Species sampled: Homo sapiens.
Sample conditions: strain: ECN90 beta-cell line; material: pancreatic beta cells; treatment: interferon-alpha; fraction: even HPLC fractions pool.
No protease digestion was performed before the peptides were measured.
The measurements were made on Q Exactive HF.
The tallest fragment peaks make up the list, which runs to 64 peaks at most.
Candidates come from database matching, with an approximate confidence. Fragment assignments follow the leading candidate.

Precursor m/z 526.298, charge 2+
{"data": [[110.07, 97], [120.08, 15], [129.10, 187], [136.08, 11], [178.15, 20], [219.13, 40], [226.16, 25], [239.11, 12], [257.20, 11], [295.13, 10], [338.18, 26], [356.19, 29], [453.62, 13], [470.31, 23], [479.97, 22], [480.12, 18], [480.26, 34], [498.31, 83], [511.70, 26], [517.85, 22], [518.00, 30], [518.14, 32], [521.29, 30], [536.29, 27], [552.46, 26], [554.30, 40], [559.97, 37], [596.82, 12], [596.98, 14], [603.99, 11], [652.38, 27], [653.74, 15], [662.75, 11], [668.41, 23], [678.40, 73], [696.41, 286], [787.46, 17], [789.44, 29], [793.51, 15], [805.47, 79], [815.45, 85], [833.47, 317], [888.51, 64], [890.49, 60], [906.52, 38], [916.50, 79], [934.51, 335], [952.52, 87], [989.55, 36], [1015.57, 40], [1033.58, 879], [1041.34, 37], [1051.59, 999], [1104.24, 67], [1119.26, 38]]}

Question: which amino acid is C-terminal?
Valine, written V.

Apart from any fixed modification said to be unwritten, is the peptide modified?
No.

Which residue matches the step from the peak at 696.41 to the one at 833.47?
The gap equals 137.06 and corresponds to histidine (H), which has a residue mass of 137.06.

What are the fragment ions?
219.13: y2, 356.19: y3, 554.30: y5, 498.31: b4, 696.41: b6, 833.47: b7, 934.51: b8, 338.18: y3-18, 536.29: y5-18, 678.40: b6-18, 815.45: b7-18, 916.50: b8-18, 470.31: a4, 668.41: a6, 805.47: a7, 906.52: a8, 1051.59: p, 110.07: Imm-H

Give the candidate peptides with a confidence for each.
1) REVIPTHTV - 99%

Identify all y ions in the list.
y2, y3 and y5.

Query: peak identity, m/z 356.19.
The signal at m/z 356.19 is annotated y3: the last 3 residues (HTV), charge 1+.

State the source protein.
Transcriptional adapter 1 (TADA1, Q96BN2), residues 288 to 296.